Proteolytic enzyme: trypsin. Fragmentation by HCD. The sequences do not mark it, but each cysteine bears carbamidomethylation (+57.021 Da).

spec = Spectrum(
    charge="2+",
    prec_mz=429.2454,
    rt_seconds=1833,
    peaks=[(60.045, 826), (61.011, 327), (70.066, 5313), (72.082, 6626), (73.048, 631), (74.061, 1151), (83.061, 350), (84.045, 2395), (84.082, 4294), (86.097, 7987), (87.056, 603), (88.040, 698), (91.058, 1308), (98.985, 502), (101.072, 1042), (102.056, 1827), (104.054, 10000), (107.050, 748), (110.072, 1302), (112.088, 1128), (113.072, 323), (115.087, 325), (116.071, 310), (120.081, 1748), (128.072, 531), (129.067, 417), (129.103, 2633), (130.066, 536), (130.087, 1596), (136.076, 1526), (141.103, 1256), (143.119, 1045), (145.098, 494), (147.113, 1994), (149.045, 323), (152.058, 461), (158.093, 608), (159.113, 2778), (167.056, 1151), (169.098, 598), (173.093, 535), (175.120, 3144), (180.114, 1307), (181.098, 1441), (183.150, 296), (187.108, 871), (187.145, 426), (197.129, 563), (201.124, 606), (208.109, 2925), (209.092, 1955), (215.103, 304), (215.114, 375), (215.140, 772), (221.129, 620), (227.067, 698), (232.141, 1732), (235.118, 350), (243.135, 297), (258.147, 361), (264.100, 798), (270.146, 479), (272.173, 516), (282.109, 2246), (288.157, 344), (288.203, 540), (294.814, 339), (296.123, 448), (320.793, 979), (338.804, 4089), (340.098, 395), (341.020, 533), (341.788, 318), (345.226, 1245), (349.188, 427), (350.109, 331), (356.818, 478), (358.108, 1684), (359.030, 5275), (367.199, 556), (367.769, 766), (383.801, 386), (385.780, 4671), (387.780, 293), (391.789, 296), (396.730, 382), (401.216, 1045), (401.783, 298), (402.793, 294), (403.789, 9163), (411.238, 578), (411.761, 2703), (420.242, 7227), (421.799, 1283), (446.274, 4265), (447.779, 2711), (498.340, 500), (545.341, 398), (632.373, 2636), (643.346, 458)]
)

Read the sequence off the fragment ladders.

Converting the precursor at m/z 429.2454 (2+) to neutral mass gives 856.476 Da.

y ions: C-terminus first, starting mass water plus a proton (19.018):
y1 175.120: +156.102 = R
y2 232.141: +57.021 = G
y3 345.226: +113.085 = L/I
y4 446.274: +101.048 = T
y5 545.341: +99.067 = V
y6 632.373: +87.032 = S
What remains between the final y ion and the whole peptide (MH+)? 225.11 = a gap, perhaps P + Q

So far the sequence reads [gap 225.11]SVTLGR, with masses in place of the unread parts. I and L are not distinguished.

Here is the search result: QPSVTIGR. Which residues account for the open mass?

The gap of 225.11 is QP, calculated 225.111.
Calculated mass 856.477 Da; observed 856.476 Da.

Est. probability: 99%
Matched peaks: y1 +R 175.12, y2 +G 232.14, y3 +I 345.23, y4 +T 446.27, y5 +V 545.34, y6 +S 632.37, y1-NH3 158.09, y2-NH3 215.11, b2-H2O 208.11, b2-NH3 209.09, b3-NH3 296.12, a1 101.07, precursor-H2O++ 420.24, int(SVT-H2O) 270.15, int(SVT) 288.16, S immonium 60.05, P immonium 70.07, V immonium 72.08, T immonium 74.06, Q-NH3 immonium 84.05, L/I immonium 86.10, R-NH3 immonium 112.09